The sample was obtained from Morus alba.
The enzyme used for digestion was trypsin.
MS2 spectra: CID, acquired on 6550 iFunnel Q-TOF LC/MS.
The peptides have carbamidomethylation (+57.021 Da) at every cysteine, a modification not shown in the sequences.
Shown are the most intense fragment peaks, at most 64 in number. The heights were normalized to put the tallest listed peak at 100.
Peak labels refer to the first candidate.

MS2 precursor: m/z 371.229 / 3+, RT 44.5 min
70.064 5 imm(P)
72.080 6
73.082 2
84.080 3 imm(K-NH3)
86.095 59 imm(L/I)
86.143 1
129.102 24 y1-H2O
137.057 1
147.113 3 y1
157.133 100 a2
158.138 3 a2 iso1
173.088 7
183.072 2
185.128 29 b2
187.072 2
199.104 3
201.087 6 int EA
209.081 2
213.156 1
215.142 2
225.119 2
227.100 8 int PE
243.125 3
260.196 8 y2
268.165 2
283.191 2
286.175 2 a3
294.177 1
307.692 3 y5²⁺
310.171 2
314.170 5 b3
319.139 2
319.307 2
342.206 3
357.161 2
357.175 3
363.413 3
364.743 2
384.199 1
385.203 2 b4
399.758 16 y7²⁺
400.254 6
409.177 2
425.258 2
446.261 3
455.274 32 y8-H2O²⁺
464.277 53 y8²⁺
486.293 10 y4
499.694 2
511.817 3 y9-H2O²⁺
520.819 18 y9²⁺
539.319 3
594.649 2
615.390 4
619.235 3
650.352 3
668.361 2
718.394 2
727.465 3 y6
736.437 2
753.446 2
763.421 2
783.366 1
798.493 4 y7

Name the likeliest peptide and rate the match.
1) ALEALKPELK (0.99)

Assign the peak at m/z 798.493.
That's y7 at m/z 798.493, in other words the last 7 residues (ALKPELK), charge 1+.

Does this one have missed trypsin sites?
Count: 0.

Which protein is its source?
Malate dehydrogenase (L484_015952, W9QNR6, Morus notabilis), residues 370 to 379.

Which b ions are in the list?
b2, b3 and b4.